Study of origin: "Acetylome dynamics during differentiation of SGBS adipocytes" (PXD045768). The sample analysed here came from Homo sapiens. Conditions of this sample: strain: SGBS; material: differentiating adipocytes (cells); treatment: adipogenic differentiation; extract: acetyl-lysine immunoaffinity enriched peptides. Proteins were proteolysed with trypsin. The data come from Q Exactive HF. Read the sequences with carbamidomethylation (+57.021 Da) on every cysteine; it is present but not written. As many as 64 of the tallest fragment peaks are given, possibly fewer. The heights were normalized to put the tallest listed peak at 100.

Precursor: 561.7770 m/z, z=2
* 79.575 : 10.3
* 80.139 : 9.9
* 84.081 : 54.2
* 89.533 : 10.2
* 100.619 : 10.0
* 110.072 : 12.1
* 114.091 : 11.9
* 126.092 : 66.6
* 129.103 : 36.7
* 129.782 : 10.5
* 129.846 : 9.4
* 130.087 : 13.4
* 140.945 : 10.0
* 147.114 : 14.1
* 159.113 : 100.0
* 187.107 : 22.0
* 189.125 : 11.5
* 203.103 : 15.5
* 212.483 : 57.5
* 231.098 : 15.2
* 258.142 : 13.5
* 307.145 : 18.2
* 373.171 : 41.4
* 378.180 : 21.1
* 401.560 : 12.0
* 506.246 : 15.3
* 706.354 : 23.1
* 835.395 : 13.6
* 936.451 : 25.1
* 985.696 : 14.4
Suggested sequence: SVTESLQACK
Probability: 0.70
Runners-up: SVTESIQACK, 0.30
Marked peaks (best match): K-NH3 immonium at 84.081 | y1-H2O at 129.103 | y1-NH3 at 130.087 | y1 at 147.114 | a2 at 159.113 | b2 at 187.107 | y2 at 307.145 | y3 at 378.180 | y4 at 506.246 | y6 at 706.354 | y7 at 835.395 | y8 at 936.451